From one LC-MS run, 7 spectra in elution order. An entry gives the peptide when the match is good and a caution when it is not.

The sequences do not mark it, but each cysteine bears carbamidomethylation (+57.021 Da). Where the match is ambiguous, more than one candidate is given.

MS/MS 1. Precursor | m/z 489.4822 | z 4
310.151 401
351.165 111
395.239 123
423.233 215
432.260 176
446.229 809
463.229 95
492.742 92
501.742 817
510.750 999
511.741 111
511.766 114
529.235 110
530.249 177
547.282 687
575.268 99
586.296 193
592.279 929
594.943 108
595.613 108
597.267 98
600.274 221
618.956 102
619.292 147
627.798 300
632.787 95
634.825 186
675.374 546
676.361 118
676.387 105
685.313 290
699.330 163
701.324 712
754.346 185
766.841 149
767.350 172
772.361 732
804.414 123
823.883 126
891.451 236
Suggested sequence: TAHLYDAYESEKDKER, probability 99%
PTMs: none | Formula: C84H127N23O31 | Order not fixed by the main ion series: T1-A2, K14-R16
Ion assignments:
510.750  y8++
592.279  y9++
501.742  y8-H2O++
446.229  y7++
772.361  b7
701.324  b6
547.282  y4
675.374  y5
310.151  b3
627.798  y10++
685.313  y11++
891.451  y7
423.233  b4
586.296  b5
754.346  b7-H2O
530.249  y4-NH3
432.260  y3
766.841  y12++
619.292  y10-NH3++
395.239  a4
804.414  y6
351.165  b6++
529.235  internal HLYD
594.943  y14+++

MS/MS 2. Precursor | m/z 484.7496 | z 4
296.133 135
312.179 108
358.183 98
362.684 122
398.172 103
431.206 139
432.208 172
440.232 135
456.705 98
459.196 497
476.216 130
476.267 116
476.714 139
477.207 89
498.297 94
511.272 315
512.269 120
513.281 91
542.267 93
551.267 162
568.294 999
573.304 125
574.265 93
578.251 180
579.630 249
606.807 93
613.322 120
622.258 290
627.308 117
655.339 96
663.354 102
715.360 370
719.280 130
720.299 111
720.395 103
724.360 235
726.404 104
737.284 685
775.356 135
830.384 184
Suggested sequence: VTHCLITHLHPDHIDK, probability 90%
PTMs: only the fixed ones | Formula: C85H134N26O24S | Order not fixed by the main ion series: V1-L5, I6-L9, D12-K16
Ion assignments:
724.360  y6
431.206  y7++
362.684  y6++
627.308  y5
663.354  y11++
655.339  b11++
606.807  b10++
Likely interfering peptide: HSAYYDFGAQHR/3 at m/z 484.55, with b3 296.133, y2 312.179, y3 440.232, b4 459.196, y4 511.272, y5 568.294, b5 622.258, y6 715.360, b6 737.284, y7 830.384

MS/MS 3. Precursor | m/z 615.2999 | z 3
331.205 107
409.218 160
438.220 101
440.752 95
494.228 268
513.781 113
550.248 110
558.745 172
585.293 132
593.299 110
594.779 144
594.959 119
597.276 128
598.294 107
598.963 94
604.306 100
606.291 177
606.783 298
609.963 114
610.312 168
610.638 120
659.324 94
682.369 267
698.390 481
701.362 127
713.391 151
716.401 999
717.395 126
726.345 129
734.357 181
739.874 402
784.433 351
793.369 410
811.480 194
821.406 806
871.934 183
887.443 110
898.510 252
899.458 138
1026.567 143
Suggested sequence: TTYDYLAENRDELIK, probability 90%
PTMs: none | Formula: C81H126N20O29 | Order not fixed by the main ion series: Y5-K15
Ion assignments:
821.406  y13++
739.874  y12++
682.369  y11++
871.934  y14++

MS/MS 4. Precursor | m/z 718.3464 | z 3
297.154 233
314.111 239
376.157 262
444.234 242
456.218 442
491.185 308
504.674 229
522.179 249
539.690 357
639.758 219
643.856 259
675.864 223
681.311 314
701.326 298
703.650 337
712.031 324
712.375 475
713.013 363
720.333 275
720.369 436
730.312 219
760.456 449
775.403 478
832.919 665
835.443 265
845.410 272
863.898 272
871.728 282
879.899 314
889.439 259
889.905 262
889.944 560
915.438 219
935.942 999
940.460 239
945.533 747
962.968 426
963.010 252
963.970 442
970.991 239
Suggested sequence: NNFNDDFNNINAGLSDLKK, probability 90%
PTMs: none | Formula: C92H141N27O33 | Order not fixed by the main ion series: N4-F7, N8-I10, N11-A12, G13-K19
Ion assignments:
945.533  y9
760.456  y7
962.968  y17++
376.157  b3
643.856  y12++
889.439  y16++

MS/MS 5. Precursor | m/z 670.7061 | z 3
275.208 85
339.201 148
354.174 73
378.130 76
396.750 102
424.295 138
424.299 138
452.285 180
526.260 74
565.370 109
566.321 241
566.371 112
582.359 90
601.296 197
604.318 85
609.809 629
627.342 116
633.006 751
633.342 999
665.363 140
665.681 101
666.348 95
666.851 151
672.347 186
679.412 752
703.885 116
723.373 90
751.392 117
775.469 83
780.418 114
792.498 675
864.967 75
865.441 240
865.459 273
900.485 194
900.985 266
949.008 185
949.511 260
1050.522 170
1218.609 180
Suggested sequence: LPAGLINLPAGQNFDDVKK, probability 99%
PTMs: none | Formula: C91H148N24O27 | Order not fixed by the main ion series: P9-A10, G11-Q12, F14-V17
Ion assignments:
633.342  y18+++ M+1
679.412  b7
633.006  y18+++
792.498  b8
609.809  y11++
900.985  y17++ M+1
949.511  y18++ M+1
865.441  y7
601.296  y11-NH3++
900.485  y17++
949.008  y18++
452.285  b5
1218.609  y11
1050.522  y9
666.851  y12++ M+1
339.201  b4
424.295  a5
751.392  y6
565.370  b6
666.348  y12++
723.373  y13++
275.208  y2
775.469  b8-NH3
378.130  internal FDD
864.967  y16++
354.174  internal PAGQ

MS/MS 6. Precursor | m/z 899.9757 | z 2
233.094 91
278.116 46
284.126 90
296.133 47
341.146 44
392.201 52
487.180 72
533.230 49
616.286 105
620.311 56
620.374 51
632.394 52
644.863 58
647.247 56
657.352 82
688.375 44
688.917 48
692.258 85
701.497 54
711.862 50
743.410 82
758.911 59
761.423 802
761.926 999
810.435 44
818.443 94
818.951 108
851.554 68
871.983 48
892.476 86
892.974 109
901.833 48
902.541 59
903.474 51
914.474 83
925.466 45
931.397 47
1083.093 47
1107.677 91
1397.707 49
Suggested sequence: YNPEGMSGIINIILHK, probability 60%; or another sequence or form, probability 40%
Ion assignments:
761.926  y14++ M+1
761.423  y14++
818.951  y15++ M+1
818.443  y15++
1107.677  y10
692.258  b6
487.180  b4-NH3
931.397  b9-H2O
278.116  b2
341.146  internal NPE

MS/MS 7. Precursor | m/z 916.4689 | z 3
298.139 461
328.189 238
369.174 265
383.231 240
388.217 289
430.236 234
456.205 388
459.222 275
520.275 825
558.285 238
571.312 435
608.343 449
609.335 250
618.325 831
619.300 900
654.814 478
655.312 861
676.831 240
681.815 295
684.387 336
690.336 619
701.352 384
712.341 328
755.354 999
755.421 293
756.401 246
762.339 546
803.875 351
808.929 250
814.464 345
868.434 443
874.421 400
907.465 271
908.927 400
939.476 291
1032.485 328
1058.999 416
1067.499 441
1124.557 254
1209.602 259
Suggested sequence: YLNNIKDNFDAAPEAASVEALIGLAQ, probability 90%
PTMs: none | Formula: C122H191N31O41 | Order not fixed by the main ion series: Y1-I5, K6-D10, P13-A16, S17-V18, E19-A20, G23-Q26
Ion assignments:
619.300  b10++
618.325  b5
690.336  b12++
654.814  b11++
298.139  internal APE
1067.499  b20++
1058.999  b20-NH3++
874.421  b16++
908.927  b17-H2O++
456.205  internal PEAAS
814.464  y8
681.815  b12-NH3++
388.217  y4
369.174  internal AAPE

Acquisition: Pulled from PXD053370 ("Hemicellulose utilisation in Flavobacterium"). Organism of origin: Flavobacterium sp. F52. The sample: strain: DSM2064 (UW101); material: whole cells; medium: minimal A medium with xyloglucan. Proteins were proteolysed with trypsin. The spectra were recorded on Orbitrap Fusion.